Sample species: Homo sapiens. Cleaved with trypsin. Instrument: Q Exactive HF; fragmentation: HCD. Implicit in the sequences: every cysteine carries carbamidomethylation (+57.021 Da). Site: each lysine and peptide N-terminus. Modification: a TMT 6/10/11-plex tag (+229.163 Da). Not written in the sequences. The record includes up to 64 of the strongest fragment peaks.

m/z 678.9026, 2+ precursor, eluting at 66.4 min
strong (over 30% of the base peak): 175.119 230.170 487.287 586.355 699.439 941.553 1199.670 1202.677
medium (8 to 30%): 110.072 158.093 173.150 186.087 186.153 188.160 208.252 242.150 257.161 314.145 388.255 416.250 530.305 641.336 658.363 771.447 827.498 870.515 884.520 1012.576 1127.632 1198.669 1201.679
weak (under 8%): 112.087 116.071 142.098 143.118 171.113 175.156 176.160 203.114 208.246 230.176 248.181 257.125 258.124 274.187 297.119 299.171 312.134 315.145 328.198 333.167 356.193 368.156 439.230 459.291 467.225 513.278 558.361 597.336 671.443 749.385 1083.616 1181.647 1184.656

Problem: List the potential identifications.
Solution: WAVIQGQAVR - 99%

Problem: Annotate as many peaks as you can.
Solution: whole tag at 230.170 | b3 at 586.355 | y1 at 175.119 | b2 at 487.287 | y9 at 941.553 | b4 at 699.439 | b1 at 416.250 | y7 at 771.447 | a1 at 388.255 | y8 at 870.515 | b5 at 827.498 | y1-NH3 at 158.093 | internal QG at 186.087 | y5 at 530.305 | internal IQ at 242.150 | b6 at 884.520 | y6 at 658.363 | internal QGQ at 314.145 | b7 at 1012.576 | y6-NH3 at 641.336 | y2-NH3 at 257.161 | a3 at 558.361 | internal AV-CO at 143.118 | internal GQA at 257.125 | y3-NH3 at 328.198 | internal AV at 171.113 | Imm-R-NH3 at 112.087 | a2 at 459.291 | internal IQG at 299.171 | b8 at 1083.616 | y2 at 274.187 | a4 at 671.443 | internal GQAV at 356.193 | y5-NH3 at 513.278